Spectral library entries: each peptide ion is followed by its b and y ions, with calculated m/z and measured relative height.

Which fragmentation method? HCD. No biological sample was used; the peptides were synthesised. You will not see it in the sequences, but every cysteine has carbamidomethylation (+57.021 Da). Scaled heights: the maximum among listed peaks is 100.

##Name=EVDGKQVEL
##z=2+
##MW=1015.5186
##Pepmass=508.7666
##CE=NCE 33
132.102, 100 "y1"
229.118, 41 "b2"
261.145, 10 "y2"
329.164, 4 "b6++"
344.145, 10 "b3"
488.271, 6 "y4"
657.320, 51 "b6"
673.388, 16 "y6"
756.389, 20 "b7"
788.415, 57 "y7"
885.431, 10 "b8"
887.483, 4 "y8"
END

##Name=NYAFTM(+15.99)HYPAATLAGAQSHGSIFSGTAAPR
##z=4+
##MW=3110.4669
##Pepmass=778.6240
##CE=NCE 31
175.119, 5 "y1"
272.172, 10 "y2"
278.114, 44 "b2"
349.151, 31 "b3"
414.246, 5 "y4"
515.294, 3 "y5"
572.315, 18 "y6"
600.810, 21 "y12++"
644.326, 15 "y13++"
659.347, 18 "y7"
692.803, 5 "b12++"
708.355, 5 "y14++"
743.873, 10 "y15++"
769.360, 13 "b22+++"
772.384, 64 "y16++"
806.416, 26 "y8"
807.903, 79 "y17++"
864.445, 28 "y18++"
872.759, 5 "y26+++"
914.969, 28 "y19++"
921.782, 13 "y27+++"
945.461, 33 "y28+++"
950.487, 28 "y20++"
986.006, 5 "y21++"
1034.532, 100 "y22++"
1044.424, 13 "b8"
1063.553, 46 "y11"
1116.064, 18 "y23++"
1184.593, 5 "y24++"
1200.612, 18 "y12"
1287.644, 18 "y13"
1543.761, 10 "y16"
END

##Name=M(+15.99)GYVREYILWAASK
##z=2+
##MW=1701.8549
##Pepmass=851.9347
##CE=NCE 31
147.113, 36 "y1"
234.145, 100 "y2"
305.182, 72 "y3"
368.127, 8 "b3"
376.219, 60 "y4"
458.205, 8 "b7++"
514.747, 20 "b8++"
562.298, 36 "y5"
571.289, 16 "b9++"
664.329, 20 "b10++"
675.382, 12 "y6"
699.847, 16 "b11++"
915.403, 12 "b7"
1028.487, 40 "b8"
1141.571, 84 "b9"
1236.674, 12 "y10"
1327.650, 20 "b10"
1398.688, 12 "b11"
1469.725, 16 "b12"
END

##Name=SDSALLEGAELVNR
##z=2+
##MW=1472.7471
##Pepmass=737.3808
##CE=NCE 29
175.119, 6 "y1"
203.066, 9 "b2"
289.162, 10 "y2"
290.098, 14 "b3"
361.135, 23 "b4"
388.230, 8 "y3"
474.219, 23 "b5"
501.314, 14 "y4"
587.304, 8 "b6"
630.357, 14 "y5"
701.394, 14 "y6"
716.346, 2 "b7"
758.416, 89 "y7"
844.405, 1 "b9"
887.458, 100 "y8"
973.447, 2 "b10"
1000.542, 88 "y9"
1113.626, 26 "y10"
1184.663, 5 "y11"
1271.695, 2 "y12"
END

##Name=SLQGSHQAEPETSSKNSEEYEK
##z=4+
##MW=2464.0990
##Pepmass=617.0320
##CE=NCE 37
147.113, 82 "y1"
201.123, 90 "b2"
276.155, 52 "y2"
329.182, 3 "b3"
439.219, 63 "y3"
509.898, 10 "y13+++"
513.741, 15 "y8++"
518.246, 3 "b10++"
557.257, 21 "y9++"
568.261, 37 "y4"
600.773, 21 "y10++"
633.291, 5 "b12++"
651.296, 53 "y11++"
664.964, 5 "y17+++"
693.975, 3 "y18+++"
697.304, 23 "y5"
712.982, 10 "y19+++"
715.818, 16 "y12++"
764.344, 92 "y13++"
784.336, 56 "y6"
793.363, 5 "y21+++"
809.390, 13 "b8"
828.865, 3 "y14++"
864.384, 15 "y15++"
898.379, 100 "y7"
928.413, 5 "y16++"
938.433, 16 "b9"
1026.474, 31 "y8"
1095.483, 8 "b20++"
1113.506, 35 "y9"
1200.538, 32 "y10"
1301.586, 26 "y11"
1430.628, 8 "y12"
1527.681, 13 "y13"
END

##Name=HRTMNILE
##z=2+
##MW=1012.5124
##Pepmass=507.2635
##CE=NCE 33
148.060, 22 "y1"
261.145, 24 "y2"
294.167, 4 "b2"
320.653, 84 "b5++"
377.195, 62 "b6++"
433.737, 7 "b7++"
526.255, 6 "b4"
640.298, 100 "b5"
753.382, 80 "b6"
866.466, 15 "b7"
END

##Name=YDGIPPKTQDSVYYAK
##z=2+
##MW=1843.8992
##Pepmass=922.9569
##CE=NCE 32
147.113, 10 "y1"
218.150, 12 "y2"
279.098, 14 "b2"
336.119, 41 "b3"
381.213, 8 "y3"
449.203, 3 "b4"
544.277, 4 "y4"
601.806, 2 "y10++"
650.333, 14 "y11++"
698.859, 100 "y12++"
730.377, 9 "y6"
783.912, 3 "y14++"
845.404, 3 "y7"
973.463, 3 "y8"
1074.510, 8 "y9"
1202.605, 7 "y10"
1299.658, 11 "y11"
1301.637, 3 "b12"
1396.711, 51 "y12"
END

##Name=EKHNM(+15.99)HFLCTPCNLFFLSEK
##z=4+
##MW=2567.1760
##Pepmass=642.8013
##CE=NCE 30
147.113, 11 "y1"
258.145, 9 "b2"
276.155, 7 "y2"
312.174, 1 "y5++"
363.187, 35 "y3"
385.708, 3 "y6++"
395.204, 1 "b3"
438.862, 2 "b10+++"
470.708, 3 "b7++"
471.213, 2 "b11+++"
476.271, 27 "y4"
527.250, 11 "b8++"
562.571, 3 "b13+++"
600.266, 9 "b14+++"
607.266, 15 "b9++"
623.340, 72 "y5"
627.813, 3 "y10++"
649.288, 22 "b15+++"
656.282, 1 "b5"
657.790, 55 "b10++"
706.316, 5 "b11++"
770.408, 100 "y6"
786.331, 17 "b12++"
793.341, 3 "b6"
843.353, 47 "b13++"
883.492, 12 "y7"
899.895, 12 "b14++"
940.409, 3 "b7"
997.535, 14 "y8"
1053.493, 4 "b8"
1157.566, 2 "y9"
1213.524, 1 "b9"
1314.572, 4 "b10"
END

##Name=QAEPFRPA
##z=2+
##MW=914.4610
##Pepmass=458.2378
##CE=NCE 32
187.108, 16 "y2"
200.103, 8 "b2"
294.169, 37 "y5++"
329.146, 7 "b3"
343.209, 10 "y3"
413.714, 4 "b7++"
490.277, 21 "y4"
587.330, 100 "y5"
716.373, 29 "y6"
787.410, 12 "y7"
END

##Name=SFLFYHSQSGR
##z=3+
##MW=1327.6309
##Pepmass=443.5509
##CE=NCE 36
175.119, 10 "y1"
232.140, 4 "y2"
235.108, 18 "b2"
319.172, 9 "y3"
336.165, 51 "y6++"
417.696, 10 "y7++"
447.231, 16 "y4"
491.230, 8 "y8++"
534.263, 100 "y5"
547.773, 2 "y9++"
671.322, 53 "y6"
834.385, 28 "y7"
981.454, 6 "y8"
END

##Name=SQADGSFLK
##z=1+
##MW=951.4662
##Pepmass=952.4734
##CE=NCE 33
147.113, 29 "y1"
216.098, 62 "b2"
260.197, 44 "y2"
287.135, 20 "b3"
402.162, 19 "b4"
407.265, 54 "y3"
459.183, 13 "b5"
494.297, 31 "y4"
546.215, 21 "b6"
551.319, 100 "y5"
666.346, 35 "y6"
693.284, 17 "b7"
737.383, 49 "y7"
806.368, 7 "b8"
865.441, 5 "y8"
END

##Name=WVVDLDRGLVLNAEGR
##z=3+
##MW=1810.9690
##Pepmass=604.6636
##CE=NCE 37
175.119, 10 "y1"
232.140, 33 "y2"
286.155, 16 "b2"
361.183, 4 "y3"
385.223, 2 "b3"
432.220, 8 "y4"
500.250, 1 "b4"
542.815, 35 "y10++"
546.263, 18 "y5"
600.328, 7 "y11++"
656.870, 64 "y12++"
659.347, 20 "y6"
714.384, 32 "y13++"
758.416, 11 "y7"
763.918, 100 "y14++"
813.452, 40 "y15++"
871.500, 3 "y8"
928.521, 14 "y9"
1054.568, 2 "b9"
1153.636, 1 "b10"
END

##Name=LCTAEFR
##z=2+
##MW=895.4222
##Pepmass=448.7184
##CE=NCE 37
175.119, 39 "y1"
274.122, 8 "b2"
322.187, 86 "y2"
451.230, 16 "y3"
522.267, 40 "y4"
623.315, 100 "y5"
783.345, 52 "y6"
END

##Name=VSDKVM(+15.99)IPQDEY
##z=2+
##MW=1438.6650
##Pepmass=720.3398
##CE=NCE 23
182.081, 6 "y1"
187.108, 3 "b2"
311.124, 3 "y2"
426.151, 4 "y3"
430.230, 3 "b4"
507.768, 2 "b9++"
529.298, 6 "b5"
554.209, 2 "y4"
565.282, 10 "b10++"
629.803, 23 "b11++"
651.262, 100 "y5"
670.806, 1 "y11++"
676.333, 15 "b6"
764.346, 8 "y6"
789.417, 88 "b7"
886.470, 2 "b8"
911.382, 1 "y7"
1014.529, 8 "b9"
1129.556, 5 "b10"
1253.572, 2 "y10"
1258.598, 3 "b11"
1340.604, 1 "y11"
END